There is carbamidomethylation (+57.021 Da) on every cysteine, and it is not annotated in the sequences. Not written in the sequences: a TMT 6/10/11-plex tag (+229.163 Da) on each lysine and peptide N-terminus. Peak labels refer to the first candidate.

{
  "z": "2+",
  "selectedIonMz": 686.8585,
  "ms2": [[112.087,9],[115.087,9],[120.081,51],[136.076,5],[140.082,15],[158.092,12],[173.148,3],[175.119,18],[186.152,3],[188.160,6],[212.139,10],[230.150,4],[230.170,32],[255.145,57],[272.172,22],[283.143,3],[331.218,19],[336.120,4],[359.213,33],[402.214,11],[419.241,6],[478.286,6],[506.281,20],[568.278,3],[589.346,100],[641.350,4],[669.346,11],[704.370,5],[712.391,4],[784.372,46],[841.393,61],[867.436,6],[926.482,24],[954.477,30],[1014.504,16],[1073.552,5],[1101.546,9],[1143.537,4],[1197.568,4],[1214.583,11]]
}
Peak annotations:
175.119: y1
272.172: y2
419.241: y3
589.346: y5
704.370: y6
867.436: y7
1014.504: y8
359.213: b1
506.281: b2
669.346: b3
784.372: b4
841.393: b5
954.477: b6
1101.546: b7
158.092: y1-NH3
255.145: y2-NH3
402.214: y3-NH3
331.218: a1
478.286: a2
641.350: a3
926.482: a6
1073.552: a7
336.120: int(YDG)
112.087: imm R-NH3
120.081: imm F
136.076: imm Y
230.170: tag ion
Candidates, best first:
1) EFYDGLFPR - 0.99
Modifications: only the fixed ones
Chemical formula: C63[13C]4H94N13[15N]O17
Calculated mass: 1371.7026 Da
Error: -0.1 ppm
Matched intensity: 89%
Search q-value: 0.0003
Protein: Breakpoint cluster region protein (BCR, P11274)
Position in protein: 559-567
Protein's organism: Homo sapiens

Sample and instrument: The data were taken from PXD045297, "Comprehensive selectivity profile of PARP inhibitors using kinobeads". The specimen is from Homo sapiens. Recorded for this sample: material: lysate mix of HEK293, K-562, HepG2 cells and placenta; method: kinobeads pull-down, TMT labelled. The sample was digested using trypsin.